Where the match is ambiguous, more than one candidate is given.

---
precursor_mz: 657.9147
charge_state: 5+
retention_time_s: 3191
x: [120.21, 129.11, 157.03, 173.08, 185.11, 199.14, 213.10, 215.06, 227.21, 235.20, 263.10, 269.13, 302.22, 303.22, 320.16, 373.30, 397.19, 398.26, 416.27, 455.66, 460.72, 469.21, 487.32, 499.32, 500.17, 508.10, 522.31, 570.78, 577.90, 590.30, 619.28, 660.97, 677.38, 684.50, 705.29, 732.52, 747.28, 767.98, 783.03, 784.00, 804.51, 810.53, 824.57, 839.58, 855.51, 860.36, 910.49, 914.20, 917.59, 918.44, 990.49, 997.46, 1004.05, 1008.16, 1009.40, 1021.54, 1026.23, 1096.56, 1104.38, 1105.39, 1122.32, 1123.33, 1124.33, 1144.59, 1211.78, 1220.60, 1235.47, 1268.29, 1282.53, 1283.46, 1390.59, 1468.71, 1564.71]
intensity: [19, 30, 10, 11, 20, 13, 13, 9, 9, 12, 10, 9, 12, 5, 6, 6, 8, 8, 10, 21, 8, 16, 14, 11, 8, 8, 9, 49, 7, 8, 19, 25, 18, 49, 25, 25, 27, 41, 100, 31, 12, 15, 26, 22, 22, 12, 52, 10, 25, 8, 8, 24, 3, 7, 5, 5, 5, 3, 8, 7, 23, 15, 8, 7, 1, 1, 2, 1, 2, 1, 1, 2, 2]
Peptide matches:
1) MHQSFDFDGGIASSKLPGQEGVHIQPMSER, 0.99
Modified residues: none; Intensity explained: 40%; Cleavages seen: 15 of 29; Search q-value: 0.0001; Species: Mus musculus; Measured neutral mass: 3284.537 Da; Order not fixed by the main ion series: M1-H2, S4-D8, S13-K15, P17-Q19, E20-G21, M27-R30
Peak annotations: 120.21 immonium F; 157.03 y1-H2O; 199.14 b3(2+); 269.13 b2; 397.19 b3; 499.32 y8(2+); 522.31 y4; 619.28 y5; 660.97 y18(3+); 684.50 y19(3+); 747.28 y6; 783.03 y14(2+); 839.58 y15(2+); 860.36 y7; 990.49 y18(2+) or b8-H2O; 997.46 y8; 1008.16 b8; 1026.23 y19(2+); 1096.56 y9; 1104.38 b10-H2O; 1122.32 b10; 1123.33 b10+i; 1235.47 b11; 1282.53 y11; 1283.46 y11+i; 1564.71 y14

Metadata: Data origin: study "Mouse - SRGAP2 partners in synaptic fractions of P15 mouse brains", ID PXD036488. Sample species: Mus musculus. Conditions of this sample: strain: Swiss; material: brain synaptic membrane fraction; time: postnatal day 15; extract: co-immunoprecipitation, on-bead tryptic digest. The protein sample was treated with trypsin for digestion. Fragment spectra were generated by HCD and measured on Orbitrap Fusion. The fragment scans are low resolution (about ±0.5 m/z).